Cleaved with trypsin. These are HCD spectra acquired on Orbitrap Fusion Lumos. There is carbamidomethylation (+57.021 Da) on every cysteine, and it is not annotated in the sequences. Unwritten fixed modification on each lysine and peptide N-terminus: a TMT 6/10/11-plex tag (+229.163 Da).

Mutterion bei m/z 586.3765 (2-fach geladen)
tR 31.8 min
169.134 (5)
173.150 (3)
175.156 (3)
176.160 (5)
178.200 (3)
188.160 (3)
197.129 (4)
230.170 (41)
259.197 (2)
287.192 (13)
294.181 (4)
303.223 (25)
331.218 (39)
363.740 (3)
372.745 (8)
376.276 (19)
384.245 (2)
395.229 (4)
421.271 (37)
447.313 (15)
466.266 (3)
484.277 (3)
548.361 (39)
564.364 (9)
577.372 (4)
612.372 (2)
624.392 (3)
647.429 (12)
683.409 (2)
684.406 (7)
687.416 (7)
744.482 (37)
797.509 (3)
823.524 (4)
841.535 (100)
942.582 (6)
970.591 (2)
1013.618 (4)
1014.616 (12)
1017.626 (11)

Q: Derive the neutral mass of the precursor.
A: A neutral mass of 1170.738 Da follows from (m/z − 1.00728) × 2.

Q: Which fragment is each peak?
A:
m/z 376.28: y1
m/z 447.31: y2
m/z 548.36: y3
m/z 647.43: y4
m/z 744.48: y5
m/z 372.75: y5(2+)
m/z 841.54: y6
m/z 421.27: y6(2+)
m/z 331.22: b1
m/z 624.39: b4
m/z 363.74: y5-18(2+)
m/z 823.52: y6-18
m/z 303.22: a1
m/z 577.37: parent-18(2+)
m/z 169.13: internal-PV-28
m/z 197.13: internal-PV
m/z 294.18: internal-PPV
m/z 395.23: internal-PPVT
m/z 466.27: internal-PPVTA
m/z 230.17: intact tag

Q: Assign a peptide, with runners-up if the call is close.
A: TPPVTAK
Confidence: firm

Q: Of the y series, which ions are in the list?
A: y1, y2, y3, y4, y5 and y6.